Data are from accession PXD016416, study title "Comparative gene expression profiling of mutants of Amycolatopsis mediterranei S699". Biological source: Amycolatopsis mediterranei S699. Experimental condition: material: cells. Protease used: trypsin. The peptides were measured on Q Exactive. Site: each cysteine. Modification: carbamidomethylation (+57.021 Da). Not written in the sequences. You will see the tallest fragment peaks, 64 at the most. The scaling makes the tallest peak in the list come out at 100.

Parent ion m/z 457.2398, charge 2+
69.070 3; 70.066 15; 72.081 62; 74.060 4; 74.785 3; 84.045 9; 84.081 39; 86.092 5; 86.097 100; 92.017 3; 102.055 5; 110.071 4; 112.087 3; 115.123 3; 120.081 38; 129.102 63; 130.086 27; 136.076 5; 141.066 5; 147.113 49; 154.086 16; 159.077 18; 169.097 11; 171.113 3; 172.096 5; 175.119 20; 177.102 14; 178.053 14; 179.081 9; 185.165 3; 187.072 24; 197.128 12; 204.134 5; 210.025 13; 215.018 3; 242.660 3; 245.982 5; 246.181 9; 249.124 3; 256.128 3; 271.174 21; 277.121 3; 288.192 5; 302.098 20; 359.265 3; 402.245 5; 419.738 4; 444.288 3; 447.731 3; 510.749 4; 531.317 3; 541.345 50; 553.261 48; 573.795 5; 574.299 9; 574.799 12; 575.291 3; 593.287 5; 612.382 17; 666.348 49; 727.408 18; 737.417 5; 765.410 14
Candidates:
- GEDAPGLVR: high, 98%
Formula: C38H64N12O14; Theoretical neutral mass: 912.4665 Da; Precursor error: -1.6 ppm; Intensity explained: 41%; Bond coverage: 5 of 8; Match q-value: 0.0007; Species: Amycolatopsis mediterranei; Precursor neutral mass: 912.465 Da
Marked peaks:
m/z 175.12: y1
m/z 444.29: y4
m/z 541.35: y5
m/z 271.17: y5²⁺
m/z 612.38: y6
m/z 727.41: y7
m/z 187.07: b2
m/z 302.10: b3
m/z 159.08: a2
m/z 70.07: P immonium
m/z 72.08: V immonium
m/z 84.05: E-H2O immonium
m/z 86.10: L/I immonium
m/z 102.06: E immonium
m/z 112.09: R-NH3 immonium